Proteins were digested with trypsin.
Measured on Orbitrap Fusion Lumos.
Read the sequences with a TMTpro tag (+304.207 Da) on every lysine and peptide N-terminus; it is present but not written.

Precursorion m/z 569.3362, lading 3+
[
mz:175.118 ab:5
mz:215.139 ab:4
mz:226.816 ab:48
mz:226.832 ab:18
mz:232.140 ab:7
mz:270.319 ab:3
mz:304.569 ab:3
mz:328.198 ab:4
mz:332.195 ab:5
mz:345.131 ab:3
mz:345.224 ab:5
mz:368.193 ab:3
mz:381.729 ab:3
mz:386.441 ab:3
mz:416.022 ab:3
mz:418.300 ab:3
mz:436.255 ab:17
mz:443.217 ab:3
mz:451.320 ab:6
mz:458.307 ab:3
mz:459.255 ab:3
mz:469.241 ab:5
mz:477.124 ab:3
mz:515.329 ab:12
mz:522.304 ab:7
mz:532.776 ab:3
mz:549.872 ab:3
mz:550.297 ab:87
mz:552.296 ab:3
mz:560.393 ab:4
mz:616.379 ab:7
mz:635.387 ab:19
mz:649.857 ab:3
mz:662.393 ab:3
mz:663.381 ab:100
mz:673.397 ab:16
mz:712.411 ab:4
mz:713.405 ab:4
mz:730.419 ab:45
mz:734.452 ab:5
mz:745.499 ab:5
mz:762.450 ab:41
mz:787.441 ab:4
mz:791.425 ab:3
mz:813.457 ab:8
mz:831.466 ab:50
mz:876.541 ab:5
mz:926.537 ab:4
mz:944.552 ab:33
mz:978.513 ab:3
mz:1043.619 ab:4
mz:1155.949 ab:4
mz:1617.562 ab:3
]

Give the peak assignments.
175.118 -> y1+ | 232.140 -> y2+ | 345.224 -> y3+ | 458.307 -> y4+ | 515.329 -> y5+ | 616.379 -> y6+ | 673.397 -> y7+ | 730.419 -> y8+ | 831.466 -> y9+ | 944.552 -> y10+ | 1043.619 -> y11+ | 436.255 -> b1+ | 550.297 -> b2+ | 663.381 -> b3+ | 762.450 -> b4+ | 328.198 -> y3-NH3+ | 712.411 -> y8-H2O+ | 813.457 -> y9-H2O+ | 926.537 -> y10-H2O+ | 635.387 -> a3+ | 734.452 -> a4+ | 215.139 -> int IT

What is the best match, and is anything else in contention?
- MNIVITGGTGLIGR (99%)

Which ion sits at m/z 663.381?
m/z 663.381 is assigned as b3+, that is, the first 3 residues (MNI), charge 1+.

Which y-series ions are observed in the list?
y1, y2, y3, y4, y5, y6, y7, y8, y9, y10 and y11.

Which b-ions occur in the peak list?
b1, b2, b3 and b4.

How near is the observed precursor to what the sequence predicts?
That is an error of -0.8 ppm, since the calculated m/z is 569.3366.